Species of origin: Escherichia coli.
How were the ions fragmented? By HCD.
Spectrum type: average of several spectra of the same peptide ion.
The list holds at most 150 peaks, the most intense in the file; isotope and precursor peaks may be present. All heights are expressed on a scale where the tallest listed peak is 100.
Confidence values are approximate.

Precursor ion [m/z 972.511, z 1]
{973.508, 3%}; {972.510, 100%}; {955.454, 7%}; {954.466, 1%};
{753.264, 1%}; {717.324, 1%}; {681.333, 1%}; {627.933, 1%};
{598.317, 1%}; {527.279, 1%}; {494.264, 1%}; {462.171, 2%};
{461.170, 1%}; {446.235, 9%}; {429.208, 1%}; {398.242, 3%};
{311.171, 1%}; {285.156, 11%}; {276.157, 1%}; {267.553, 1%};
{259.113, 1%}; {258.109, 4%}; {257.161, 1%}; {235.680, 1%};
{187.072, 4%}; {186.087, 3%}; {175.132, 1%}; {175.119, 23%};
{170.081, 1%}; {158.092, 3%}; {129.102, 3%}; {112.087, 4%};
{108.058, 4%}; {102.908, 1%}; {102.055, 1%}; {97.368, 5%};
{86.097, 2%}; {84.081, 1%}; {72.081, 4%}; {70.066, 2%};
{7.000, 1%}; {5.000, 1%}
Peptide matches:
* NAVIEAAER, 99%
Modifications: none
Theoretical neutral mass: 971.5036 Da
Explained intensity: 78%
Bonds covered: 6 of 8
Taxon: Escherichia coli
Stretches of unproven order: N1-A2, A7-E8
Annotation:
175.119	y1 +R
446.235	y4 +AAE
186.087	b2 +NA
285.156	b3 +V
398.242	b4 +I
527.279	b5 +E
598.317	b6 +A
429.208	y4-NH3
158.092	a2
257.161	a3
972.510	parent
72.081	immonium V
86.097	immonium L/I
102.055	immonium E
112.087	immonium R-NH3
973.508	parent isotope